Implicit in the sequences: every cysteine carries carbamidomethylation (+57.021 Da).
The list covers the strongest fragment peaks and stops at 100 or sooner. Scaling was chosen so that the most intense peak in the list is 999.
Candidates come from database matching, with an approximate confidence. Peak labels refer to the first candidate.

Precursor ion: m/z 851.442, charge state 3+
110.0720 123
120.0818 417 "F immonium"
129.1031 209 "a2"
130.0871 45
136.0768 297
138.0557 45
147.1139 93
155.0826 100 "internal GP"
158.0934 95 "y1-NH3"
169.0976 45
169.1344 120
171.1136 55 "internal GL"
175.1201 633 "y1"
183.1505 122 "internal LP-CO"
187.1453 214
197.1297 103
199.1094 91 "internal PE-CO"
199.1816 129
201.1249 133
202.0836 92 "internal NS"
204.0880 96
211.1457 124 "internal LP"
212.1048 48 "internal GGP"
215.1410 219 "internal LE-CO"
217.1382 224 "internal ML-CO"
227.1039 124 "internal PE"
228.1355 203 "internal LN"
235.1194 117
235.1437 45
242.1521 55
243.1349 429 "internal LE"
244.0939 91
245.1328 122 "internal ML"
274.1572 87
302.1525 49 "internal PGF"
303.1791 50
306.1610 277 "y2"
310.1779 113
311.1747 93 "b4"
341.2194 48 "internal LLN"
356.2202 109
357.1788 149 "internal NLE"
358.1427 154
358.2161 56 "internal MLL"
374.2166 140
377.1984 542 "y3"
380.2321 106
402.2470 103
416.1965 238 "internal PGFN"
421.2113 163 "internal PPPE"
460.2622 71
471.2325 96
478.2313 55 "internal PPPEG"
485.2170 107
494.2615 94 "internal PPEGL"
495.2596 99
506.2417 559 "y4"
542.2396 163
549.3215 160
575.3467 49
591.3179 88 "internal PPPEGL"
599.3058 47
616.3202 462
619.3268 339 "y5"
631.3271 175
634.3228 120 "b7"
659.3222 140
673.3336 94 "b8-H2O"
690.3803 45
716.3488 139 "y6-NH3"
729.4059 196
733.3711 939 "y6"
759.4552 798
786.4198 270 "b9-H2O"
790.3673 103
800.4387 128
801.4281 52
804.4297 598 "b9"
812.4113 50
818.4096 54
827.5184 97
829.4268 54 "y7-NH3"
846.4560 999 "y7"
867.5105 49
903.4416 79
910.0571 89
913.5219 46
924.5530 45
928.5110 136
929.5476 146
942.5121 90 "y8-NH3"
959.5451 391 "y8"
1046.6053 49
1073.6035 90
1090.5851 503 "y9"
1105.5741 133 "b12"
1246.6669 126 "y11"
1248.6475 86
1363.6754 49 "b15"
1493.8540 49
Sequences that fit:
1. VGGPPPEGLPGFNSGVMLLNLEAMR, probability 0.99
Molecular formula: C113H182N30O33S2
Calculated monoisotopic mass: 2551.2927 Da
Matched intensity: 62%
Bonds covered: 15 of 24
Observed mass: 2551.304 Da
Residues whose order the peaks leave open: V1-P4, P5-E7, G8-L9, P10-F12, N13-S14

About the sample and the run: The analysed material came from Homo sapiens. Proteins were subjected to digestion with trypsin. Fragmentation technique: HCD.